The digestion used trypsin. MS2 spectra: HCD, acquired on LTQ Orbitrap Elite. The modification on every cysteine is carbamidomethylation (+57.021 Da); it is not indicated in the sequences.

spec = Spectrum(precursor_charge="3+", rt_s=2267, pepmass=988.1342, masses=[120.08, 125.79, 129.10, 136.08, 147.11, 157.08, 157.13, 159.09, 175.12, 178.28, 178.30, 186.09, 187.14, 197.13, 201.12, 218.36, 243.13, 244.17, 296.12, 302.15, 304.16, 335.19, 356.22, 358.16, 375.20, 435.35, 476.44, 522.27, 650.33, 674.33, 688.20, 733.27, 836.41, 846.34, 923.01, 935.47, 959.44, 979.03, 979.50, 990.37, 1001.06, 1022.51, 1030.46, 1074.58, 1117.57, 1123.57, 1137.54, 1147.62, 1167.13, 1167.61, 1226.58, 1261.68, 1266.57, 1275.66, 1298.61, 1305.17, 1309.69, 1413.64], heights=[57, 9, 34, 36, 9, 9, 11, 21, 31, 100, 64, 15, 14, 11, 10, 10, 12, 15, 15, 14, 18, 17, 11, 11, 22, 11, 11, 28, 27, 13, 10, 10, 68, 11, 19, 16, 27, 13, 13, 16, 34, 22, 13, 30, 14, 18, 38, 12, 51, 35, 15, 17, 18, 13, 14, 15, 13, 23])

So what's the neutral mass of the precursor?
2961.381 Da. Working: subtract the proton mass 1.00728 from the m/z, then multiply by 3.

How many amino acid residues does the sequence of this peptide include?
25 residues in total.

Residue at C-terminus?
Arginine, written R.

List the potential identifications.
ALPSECQMLLFSATFEDSVWQFAER
Chance of being right: 0.99
Also possible: none close

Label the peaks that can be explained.
120.08 (immonium F), 157.13 (a2), 159.09 (immonium W), 175.12 (y1), 304.16 (y2), 375.20 (y3), 522.27 (y4), 650.33 (y5), 836.41 (y6), 935.47 (y7), 1022.51 (y8), 1030.46 (b9), 1137.54 (y9), 1266.57 (y10), 1413.64 (y11)

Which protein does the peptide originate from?
ATP-dependent RNA helicase DDX25 (Ddx25, Q9QY15), residues 269 to 293.

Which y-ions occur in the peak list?
y1, y2, y3, y4, y5, y6, y7, y8, y9, y10 and y11.

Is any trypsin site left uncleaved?
None.

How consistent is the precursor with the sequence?
The expected m/z is 988.1298, making the error +4.4 ppm.